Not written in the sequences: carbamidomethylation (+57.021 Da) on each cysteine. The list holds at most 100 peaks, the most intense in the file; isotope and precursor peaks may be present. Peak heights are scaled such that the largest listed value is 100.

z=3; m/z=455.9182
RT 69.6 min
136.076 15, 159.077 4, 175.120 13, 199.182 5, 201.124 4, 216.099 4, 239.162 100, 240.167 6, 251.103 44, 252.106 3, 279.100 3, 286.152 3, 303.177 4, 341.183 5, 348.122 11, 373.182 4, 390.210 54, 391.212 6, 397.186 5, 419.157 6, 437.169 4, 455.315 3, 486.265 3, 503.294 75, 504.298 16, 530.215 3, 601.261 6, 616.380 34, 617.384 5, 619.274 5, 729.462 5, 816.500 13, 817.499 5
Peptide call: DYSALSLLISQR - secure, 99%
Modifications: none
Molecular formula: C60H100N16O20
Intensity explained: 72%
Bonds covered: 9 of 11
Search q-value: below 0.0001
Protein: MaeB, NADP-dependent malic enzyme (maeB, Q57DB2)
Protein positions: 589-600
Protein's organism: Brucella abortus
Fragment annotation: 175.120 y1, 303.177 y2, 390.210 y3, 503.294 y4, 616.380 y5, 729.462 y6, 816.500 y7, 279.100 b2, 437.169 b4, 286.152 y2-17, 373.182 y3-17, 486.265 y4-17, 348.122 b3-18, 419.157 b4-18, 619.274 b6-18, 251.103 a2, 159.077 int SA, 201.124 int LS, 216.099 int SQ, 136.076 imm. Y, 252.106 a2 isotope, 391.212 y3 isotope, 504.298 y4 isotope, 617.384 y5 isotope, 817.499 y7 isotope

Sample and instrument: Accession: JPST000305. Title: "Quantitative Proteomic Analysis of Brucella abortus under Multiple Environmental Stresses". This one is from Brucella abortus. Experimental condition: strain: 104-M; material: cells. The proteins were cleaved with trypsin. Recorded on Q Exactive.